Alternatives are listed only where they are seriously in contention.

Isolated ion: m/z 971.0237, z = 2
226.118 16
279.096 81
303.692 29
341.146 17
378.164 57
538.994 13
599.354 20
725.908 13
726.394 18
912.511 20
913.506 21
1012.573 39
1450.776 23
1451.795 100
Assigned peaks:
- 599.35: y5
- 912.51: y8 +DVV
- 1450.78: y13
- 725.91: y13^2
- 913.51: y16^2 +YVL
- 279.10: b2 +DY
- 378.16: b3 +V
- 226.12: int(PQ)
- 341.15: int(PQD)
Matches:
1. DYVLPQDVVDVVPDVLR | probable, 90%
Elemental formula: C88H141N21O28; Share of listed intensity explained: 58%; Bond coverage: 6 of 16; Source protein: MoxR-like ATPase (RAM_25205, A0A9R0NZL5); Taxon: Amycolatopsis mediterranei; Observed mass: 1940.033 Da; Order not fixed by the main ion series: P5-V9, D10-V12, P13-R17

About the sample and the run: Species sampled: Amycolatopsis mediterranei S699. Sample details: material: cells. Proteolysis: trypsin. The spectra were recorded on Q Exactive.